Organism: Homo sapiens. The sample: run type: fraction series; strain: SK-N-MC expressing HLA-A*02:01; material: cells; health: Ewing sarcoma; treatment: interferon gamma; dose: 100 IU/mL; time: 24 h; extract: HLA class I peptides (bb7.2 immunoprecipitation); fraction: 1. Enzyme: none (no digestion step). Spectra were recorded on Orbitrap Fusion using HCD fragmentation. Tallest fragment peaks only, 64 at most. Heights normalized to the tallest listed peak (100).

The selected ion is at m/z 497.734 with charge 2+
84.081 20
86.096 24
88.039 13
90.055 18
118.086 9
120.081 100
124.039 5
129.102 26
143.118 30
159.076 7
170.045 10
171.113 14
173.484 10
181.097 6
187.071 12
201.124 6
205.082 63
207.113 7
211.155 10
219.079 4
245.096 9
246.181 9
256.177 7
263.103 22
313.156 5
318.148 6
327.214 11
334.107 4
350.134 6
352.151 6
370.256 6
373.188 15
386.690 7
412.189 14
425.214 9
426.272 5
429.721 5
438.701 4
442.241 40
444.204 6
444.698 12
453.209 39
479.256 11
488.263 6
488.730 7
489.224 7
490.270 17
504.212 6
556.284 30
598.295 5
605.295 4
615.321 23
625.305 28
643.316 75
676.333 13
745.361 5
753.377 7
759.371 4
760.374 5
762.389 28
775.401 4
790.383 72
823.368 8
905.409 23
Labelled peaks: y1 = 90.055, y2 = 205.082, y3 = 352.151, b2 = 256.177, b3 = 327.214, b4 = 442.241, b5 = 556.284, b6 = 643.316, b7 = 790.383, b8 = 905.409, b8^2+ = 453.209, y2-H2O = 187.071, b4-NH3 = 425.214, b6-H2O = 625.305, b6-H2O^2+ = 313.156, b7-H2O^2+ = 386.690, b8-H2O^2+ = 444.204, b8-NH3^2+ = 444.698, a6 = 615.321, a7 = 762.389, prec-H2O^2+ = 488.730, prec-NH3^2+ = 489.224, int. VA-CO = 143.118, int. VA = 171.113, int. FD = 263.103, int. SFD = 350.134, immonium D = 88.039, immonium F = 120.081
Putative peptide: RVADNSFDA
Chance of being right: 99%
Chemical formula: C41H63N13O16
Calculated mass: 993.4516 Da
Share of listed intensity explained: 69%
Bond coverage: 7 of 8
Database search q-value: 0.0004
Protein's organism: Homo sapiens
Neutral mass: 993.453 Da
Residues the ladder does not order: R1-V2